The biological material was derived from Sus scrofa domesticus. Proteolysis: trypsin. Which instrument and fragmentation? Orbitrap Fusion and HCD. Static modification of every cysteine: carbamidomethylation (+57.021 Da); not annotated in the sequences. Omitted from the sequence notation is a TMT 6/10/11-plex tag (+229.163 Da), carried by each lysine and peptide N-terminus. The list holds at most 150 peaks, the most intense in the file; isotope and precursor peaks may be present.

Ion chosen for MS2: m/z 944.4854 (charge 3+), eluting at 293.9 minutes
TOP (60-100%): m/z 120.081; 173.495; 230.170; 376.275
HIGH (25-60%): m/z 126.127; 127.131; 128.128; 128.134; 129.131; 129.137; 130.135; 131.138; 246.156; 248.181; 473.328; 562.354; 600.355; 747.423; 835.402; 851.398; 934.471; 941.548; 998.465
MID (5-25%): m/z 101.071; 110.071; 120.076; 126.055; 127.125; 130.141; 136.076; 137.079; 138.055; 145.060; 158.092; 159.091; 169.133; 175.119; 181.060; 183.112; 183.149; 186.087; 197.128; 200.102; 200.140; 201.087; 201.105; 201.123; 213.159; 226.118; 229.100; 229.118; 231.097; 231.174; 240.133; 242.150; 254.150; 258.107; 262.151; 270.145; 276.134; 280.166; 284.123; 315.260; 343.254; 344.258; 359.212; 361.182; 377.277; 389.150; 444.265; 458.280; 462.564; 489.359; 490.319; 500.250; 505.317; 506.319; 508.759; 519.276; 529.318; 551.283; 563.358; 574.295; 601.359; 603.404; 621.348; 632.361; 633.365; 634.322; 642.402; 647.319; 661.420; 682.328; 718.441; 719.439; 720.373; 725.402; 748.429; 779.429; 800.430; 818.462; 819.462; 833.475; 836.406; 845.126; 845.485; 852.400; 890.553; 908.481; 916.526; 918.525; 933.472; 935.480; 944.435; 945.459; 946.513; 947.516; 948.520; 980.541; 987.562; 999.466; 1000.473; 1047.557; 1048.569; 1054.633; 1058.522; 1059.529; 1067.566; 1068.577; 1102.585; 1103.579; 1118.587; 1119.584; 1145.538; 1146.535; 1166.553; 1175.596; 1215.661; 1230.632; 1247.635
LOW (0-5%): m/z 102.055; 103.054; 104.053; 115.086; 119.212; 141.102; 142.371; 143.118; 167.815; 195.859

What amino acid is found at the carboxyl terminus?
K = lysine.

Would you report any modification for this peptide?
No reportable modification.

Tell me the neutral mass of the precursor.
The expression (m/z − 1.00728) × 3 evaluates to 2830.434 Da.

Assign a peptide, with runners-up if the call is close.
VDFEDVIAEPVGTYSFDGVWK
Posterior probability: 99%

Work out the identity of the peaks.
376.275: y1, 562.354: y2, 661.420: y3, 718.441: y4, 833.475: y5, 980.541: y6, 1067.566: y7, 1230.632: y8, 444.265: b2, 720.373: b4, 835.402: b5, 934.471: b6, 1047.557: b7, 1118.587: b8, 1247.635: b9, 254.150: internal PVG, 102.055: Imm-E, 120.081: Imm-F, 136.076: Imm-Y, 159.091: Imm-W, 230.170: tag ion, 126.127: reporter, 127.125: reporter, 127.131: reporter, 128.128: reporter, 128.134: reporter, 129.131: reporter, 129.137: reporter, 130.135: reporter, 130.141: reporter, 131.138: reporter, 137.079: Imm-Y isotope, 231.174: tag ion isotope, 377.277: y1 isotope, 563.358: y2 isotope, 719.439: y4 isotope, 836.406: b5 isotope, 935.480: b6 isotope, 1048.569: b7 isotope, 1068.577: y7 isotope, 1119.584: b8 isotope
Another precursor seems to contribute: IYDDDFFQNLDGVANALDNVDAR (3+, m/z 943.79): 175.119: y1, 246.156: y2, 361.182: y3, 506.319: b2, 574.295: y5, 851.398: b5, 998.465: b6, 1058.522: y10, 1145.538: b7